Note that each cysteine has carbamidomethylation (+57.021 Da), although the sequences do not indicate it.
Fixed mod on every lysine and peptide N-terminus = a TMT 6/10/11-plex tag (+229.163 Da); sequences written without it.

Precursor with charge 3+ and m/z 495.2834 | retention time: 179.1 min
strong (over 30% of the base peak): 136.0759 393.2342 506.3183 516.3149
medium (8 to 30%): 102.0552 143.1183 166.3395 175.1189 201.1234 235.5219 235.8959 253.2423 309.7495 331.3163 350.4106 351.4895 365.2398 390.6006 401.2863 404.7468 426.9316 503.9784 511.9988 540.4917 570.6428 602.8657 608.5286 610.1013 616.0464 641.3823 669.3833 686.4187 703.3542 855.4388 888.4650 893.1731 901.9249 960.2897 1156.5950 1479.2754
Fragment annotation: 175.1189 [y1+ +R], 401.2863 [y3+ +LL], 516.3149 [y4+ +D], 686.4187 [y6+ +GL], 393.2342 [b1+ +Y], 506.3183 [b2+ +I], 669.3833 [b3+ +Y], 855.4388 [b5+ +EG], 365.2398 [a1+], 641.3823 [a3+], 102.0552 [immonium E], 136.0759 [immonium Y]
Peptide call: YIYEGLDLLR - confident
Molecular formula: C67[13C]4H111N14[15N]O19 | Precursor mass error: -0.1 ppm | Bonds covered: 8 of 9 | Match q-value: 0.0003 | Measured neutral mass: 1482.828 Da | Stretches of unproven order: none

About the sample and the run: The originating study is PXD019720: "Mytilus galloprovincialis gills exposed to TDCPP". The origin of the sample is Mytilus galloprovincialis. Sample details: run type: fraction series; material: gills; mixed conditions: control, solvent control (acetone) and TDCPP 10 µg/L at 7 and 28 days; extract: high pH reversed-phase peptide fraction; fraction: fraction 5. The proteins were cleaved with trypsin. MS used: LTQ Orbitrap Elite.